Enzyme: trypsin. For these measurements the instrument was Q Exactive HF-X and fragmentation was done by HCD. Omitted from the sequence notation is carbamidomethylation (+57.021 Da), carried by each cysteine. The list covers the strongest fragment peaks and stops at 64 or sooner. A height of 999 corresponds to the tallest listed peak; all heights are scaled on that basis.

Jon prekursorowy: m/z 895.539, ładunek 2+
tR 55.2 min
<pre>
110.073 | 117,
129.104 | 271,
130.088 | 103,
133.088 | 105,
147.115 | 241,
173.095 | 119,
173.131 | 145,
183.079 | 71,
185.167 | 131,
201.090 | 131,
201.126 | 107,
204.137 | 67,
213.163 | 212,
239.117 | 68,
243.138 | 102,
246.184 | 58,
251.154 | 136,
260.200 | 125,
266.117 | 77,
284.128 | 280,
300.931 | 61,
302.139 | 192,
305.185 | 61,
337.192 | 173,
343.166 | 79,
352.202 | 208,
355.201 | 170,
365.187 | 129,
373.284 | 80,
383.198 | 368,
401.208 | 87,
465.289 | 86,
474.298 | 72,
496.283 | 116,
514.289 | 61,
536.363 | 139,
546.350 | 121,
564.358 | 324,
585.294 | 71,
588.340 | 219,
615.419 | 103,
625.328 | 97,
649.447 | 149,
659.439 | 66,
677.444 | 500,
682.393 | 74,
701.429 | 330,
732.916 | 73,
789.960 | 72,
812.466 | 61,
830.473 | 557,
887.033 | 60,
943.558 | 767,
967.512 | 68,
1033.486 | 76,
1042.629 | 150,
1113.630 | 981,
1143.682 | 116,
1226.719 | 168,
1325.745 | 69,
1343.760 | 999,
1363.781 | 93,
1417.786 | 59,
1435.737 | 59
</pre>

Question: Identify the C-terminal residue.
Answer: It is lysine (K).

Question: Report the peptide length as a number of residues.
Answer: 16 residues.

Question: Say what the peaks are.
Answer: 147.115 (y1 +K), 260.200 (y2 +L), 373.284 (y3 +L), 615.419 (y5 +LE), 1113.630 (y10), 1226.719 (y11 +L), 1363.781 (y12 +H), 682.393 (y12^2+), 732.916 (y13^2+ +T), 213.163 (b2 +LV), 564.358 (b5 +LTH), 677.444 (b6 +L), 1417.786 (b13), 129.104 (y1-H2O), 130.088 (y1-NH3), 830.473 (y15-NH3^2+), 546.350 (b5-H2O), 659.439 (b6-H2O), 185.167 (a2), 536.363 (a5), 649.447 (a6), 352.202 (LTH internal), 465.289 (LTHL internal), 110.073 (H immonium)

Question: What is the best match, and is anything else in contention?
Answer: LVLTHLPQTGDLELLK
How sure: confident